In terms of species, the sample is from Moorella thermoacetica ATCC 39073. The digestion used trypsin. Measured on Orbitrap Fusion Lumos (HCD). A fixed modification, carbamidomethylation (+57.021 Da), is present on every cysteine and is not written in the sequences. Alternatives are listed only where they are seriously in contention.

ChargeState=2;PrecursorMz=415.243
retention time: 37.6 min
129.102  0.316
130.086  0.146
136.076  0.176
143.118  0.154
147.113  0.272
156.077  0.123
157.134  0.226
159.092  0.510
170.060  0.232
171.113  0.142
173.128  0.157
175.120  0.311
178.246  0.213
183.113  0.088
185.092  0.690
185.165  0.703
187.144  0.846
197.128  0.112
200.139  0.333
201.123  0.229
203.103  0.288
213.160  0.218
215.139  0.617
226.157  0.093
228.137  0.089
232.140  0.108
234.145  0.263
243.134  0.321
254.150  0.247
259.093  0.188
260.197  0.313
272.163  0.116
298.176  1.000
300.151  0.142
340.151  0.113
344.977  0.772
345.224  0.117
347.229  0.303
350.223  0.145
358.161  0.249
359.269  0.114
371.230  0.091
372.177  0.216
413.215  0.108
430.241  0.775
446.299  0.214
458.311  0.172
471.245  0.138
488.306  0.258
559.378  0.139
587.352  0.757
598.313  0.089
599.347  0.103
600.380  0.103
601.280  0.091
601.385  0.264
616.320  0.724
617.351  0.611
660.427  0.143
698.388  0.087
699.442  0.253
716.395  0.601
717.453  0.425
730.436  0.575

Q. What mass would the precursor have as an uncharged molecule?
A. Result 828.471 Da; calc: (m/z − 1.00728) × 2.

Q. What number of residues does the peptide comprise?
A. Length: 7 residues.

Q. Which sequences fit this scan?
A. IEELLGR
Posterior probability: 85%
Also possible: LEEILGR [15%]
Mass alone cannot separate the I and L versions.

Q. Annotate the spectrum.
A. y1 = 175.12, a2 = 215.14, y2 = 232.14, b2 = 243.13, y3 = 345.22, b3 = 372.18, y4 = 458.31, y5 = 587.35, y6-H2O = 698.39, y6 = 716.40
Probable co-eluting peptide: LGTLVLSK/2 at m/z 415.77, with y1 = 147.11, b2 = 171.11, y2 = 234.15, b3 = 272.16, y3 = 347.23, y4 = 446.30, y5 = 559.38, y6 = 660.43, y7 = 717.45